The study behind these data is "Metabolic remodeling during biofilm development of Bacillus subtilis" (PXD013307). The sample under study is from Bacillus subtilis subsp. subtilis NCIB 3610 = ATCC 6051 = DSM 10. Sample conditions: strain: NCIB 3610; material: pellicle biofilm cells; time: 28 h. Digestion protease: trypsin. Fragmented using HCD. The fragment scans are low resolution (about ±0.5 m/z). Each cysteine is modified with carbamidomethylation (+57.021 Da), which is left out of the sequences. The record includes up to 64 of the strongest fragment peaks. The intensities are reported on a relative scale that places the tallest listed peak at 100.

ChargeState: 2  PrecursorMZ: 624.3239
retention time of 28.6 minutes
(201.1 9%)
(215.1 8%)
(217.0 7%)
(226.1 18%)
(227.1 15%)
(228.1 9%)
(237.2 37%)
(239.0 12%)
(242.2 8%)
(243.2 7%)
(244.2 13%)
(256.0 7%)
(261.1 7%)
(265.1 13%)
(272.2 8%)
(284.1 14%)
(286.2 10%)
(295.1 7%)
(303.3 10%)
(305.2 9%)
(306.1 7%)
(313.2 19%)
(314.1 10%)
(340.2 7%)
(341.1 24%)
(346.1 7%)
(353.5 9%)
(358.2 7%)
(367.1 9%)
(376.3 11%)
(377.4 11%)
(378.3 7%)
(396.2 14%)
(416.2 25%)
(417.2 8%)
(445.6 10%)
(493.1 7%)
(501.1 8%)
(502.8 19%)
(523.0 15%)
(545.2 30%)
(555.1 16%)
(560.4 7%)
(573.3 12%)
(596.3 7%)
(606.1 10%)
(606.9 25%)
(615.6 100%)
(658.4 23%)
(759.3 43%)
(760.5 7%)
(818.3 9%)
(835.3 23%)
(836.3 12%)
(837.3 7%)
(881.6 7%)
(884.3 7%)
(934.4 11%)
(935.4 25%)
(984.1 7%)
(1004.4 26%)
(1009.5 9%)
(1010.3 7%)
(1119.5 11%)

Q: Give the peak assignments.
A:
615.6 prec-H2O 2+
759.3 y6
545.2 y4
1004.4 y9
416.2 y3
341.1 b4-NH3
658.4 y5
502.8 y9 2+
284.1 b3-NH3
1119.5 y10
286.2 y2-NH3
417.2 y3 M+1
340.2 b4-H2O
560.4 y10 2+
358.2 b4
760.5 y6 M+1

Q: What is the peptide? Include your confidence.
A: {"QDGGMTLELKR": "99%"}

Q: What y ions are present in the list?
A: y3, y4, y5, y6, y9 and y10.

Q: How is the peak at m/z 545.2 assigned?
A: The ion at m/z 545.2 is y4, corresponding to the last 4 residues (ELKR), charge 1+.

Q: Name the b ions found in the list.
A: b4.

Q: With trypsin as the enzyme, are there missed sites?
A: Missed cleavage count: 1; located after K10.